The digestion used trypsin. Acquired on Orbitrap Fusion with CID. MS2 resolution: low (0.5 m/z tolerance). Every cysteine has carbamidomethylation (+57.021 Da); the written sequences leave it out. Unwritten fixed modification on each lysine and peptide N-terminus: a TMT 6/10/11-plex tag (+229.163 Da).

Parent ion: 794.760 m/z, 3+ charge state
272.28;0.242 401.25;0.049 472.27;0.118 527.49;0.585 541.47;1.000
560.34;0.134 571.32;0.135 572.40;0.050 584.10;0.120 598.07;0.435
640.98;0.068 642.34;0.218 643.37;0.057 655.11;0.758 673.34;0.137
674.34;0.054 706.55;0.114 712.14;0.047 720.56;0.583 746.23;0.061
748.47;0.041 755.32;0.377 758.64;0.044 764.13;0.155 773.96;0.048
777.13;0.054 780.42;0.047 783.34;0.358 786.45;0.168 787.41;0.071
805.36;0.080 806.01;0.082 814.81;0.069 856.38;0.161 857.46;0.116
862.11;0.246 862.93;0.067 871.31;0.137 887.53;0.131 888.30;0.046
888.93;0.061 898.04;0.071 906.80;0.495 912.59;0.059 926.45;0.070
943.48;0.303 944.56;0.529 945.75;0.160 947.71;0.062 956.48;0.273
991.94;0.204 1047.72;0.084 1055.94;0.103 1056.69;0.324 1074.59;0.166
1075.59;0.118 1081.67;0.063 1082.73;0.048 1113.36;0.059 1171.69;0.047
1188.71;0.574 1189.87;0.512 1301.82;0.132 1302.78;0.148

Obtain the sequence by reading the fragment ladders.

The precursor has m/z 794.760 and charge 3+, which gives a neutral mass of 2381.258 Da.

With water plus a proton (19.018) as the starting point, the y ladder from the C-terminus reads:
y2 272.28: +253.26 = a gap consistent with P + R
y3 401.25: +128.97 = E
y4 472.27: +71.02 = A
y5 571.32: +99.05 = V
y6 642.34: +71.02 = A
y7 755.32: +112.98 = L/I
y8 856.38: +101.06 = T
y9 943.48: +87.10 = S
y10 1074.59: +131.11 = M
y11 1188.71: +114.12 = N
y12 1301.82: +113.11 = L/I
The whole peptide (MH+) lies 1080.45 above the last y ion, matching residues not identified by this step

Beginning at a proton (1.007), read the b ions from the N-terminus:
b? 560.34: +559.33 = residues not identified by this step
b? 673.34: +113.00 = L/I
b? 786.45: +113.11 = L/I
b? 887.53: +101.08 = T
b? 944.56: +57.03 = G
b? 1081.67: +137.11 = H

Result: [gap 559.33]LLTGHLNMSTLAVAE[gap 253.26], incomplete where a mass is shown. Read L as L or I.

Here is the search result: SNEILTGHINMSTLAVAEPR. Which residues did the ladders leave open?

Gap 559.33 -> (tmt)-SNE (559.280)
Gap 253.26 -> PR (253.154)
Peptide mass: 2381.258 Da (calculated).

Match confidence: 0.99
Fragment annotation:
272.28,y2
401.25,y3
472.27,y4
571.32,y5
642.34,y6
755.32,y7
856.38,y8
943.48,y9
1074.59,y10
1188.71,y11
1301.82,y12
748.47,y14++
560.34,b3
673.34,b4
786.45,b5
887.53,b6
944.56,b7
1081.67,b8
541.47,b8++
598.07,b9++
655.11,b10++
720.56,b11++
764.13,b12++
871.31,b14++
906.80,b15++
956.48,b16++
991.94,b17++
1055.94,b18++
805.36,b13-H2O++
862.11,b14-H2O++
572.40,y5 M+1
643.37,y6 M+1
674.34,b4 M+1
787.41,b5 M+1
945.75,b7 M+1
1075.59,y10 M+1
1082.73,b8 M+1
1189.87,y11 M+1